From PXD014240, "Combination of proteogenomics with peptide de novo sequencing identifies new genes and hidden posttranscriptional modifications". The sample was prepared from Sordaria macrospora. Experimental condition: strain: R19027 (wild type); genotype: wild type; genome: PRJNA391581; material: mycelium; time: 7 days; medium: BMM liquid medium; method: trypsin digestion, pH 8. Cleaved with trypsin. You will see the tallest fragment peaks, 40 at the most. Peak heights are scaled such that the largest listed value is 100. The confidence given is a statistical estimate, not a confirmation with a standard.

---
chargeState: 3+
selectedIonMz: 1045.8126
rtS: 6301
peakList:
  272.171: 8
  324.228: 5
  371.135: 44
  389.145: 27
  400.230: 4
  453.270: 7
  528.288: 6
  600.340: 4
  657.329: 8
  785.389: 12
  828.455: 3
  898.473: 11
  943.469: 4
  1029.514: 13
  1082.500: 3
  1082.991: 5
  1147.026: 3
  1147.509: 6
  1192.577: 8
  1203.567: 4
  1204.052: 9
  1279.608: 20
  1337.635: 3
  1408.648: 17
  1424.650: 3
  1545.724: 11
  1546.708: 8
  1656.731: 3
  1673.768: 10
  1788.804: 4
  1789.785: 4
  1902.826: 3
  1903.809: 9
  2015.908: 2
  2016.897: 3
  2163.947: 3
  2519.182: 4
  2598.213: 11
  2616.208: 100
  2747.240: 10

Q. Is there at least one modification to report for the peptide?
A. No.

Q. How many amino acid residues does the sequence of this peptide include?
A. 25 residues in total.

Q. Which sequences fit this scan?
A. DSWMPIIEFLDDQHESYMLQEQQPR (prob. 0.99)

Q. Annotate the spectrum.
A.
272.17	y2
324.23	internal PII
371.14	b3-H2O
389.15	b3
400.23	y3
453.27	internal PIIE
528.29	y4
600.34	internal PIIEF
657.33	y5
785.39	y6
898.47	y7
1029.51	y8
1082.50	y17^2
1192.58	y9
1203.57	y19^2
1279.61	y10
1408.65	y11
1545.72	y12
1656.73	y13-NH3
1673.77	y13
1788.80	y14
1903.81	y15
2016.90	y16
2519.18	y20
2598.21	y21-H2O
2616.21	y21

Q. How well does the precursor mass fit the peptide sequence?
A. theoretical_mz=1045.8111; error=+1.5 ppm.

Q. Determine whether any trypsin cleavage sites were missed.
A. There are none.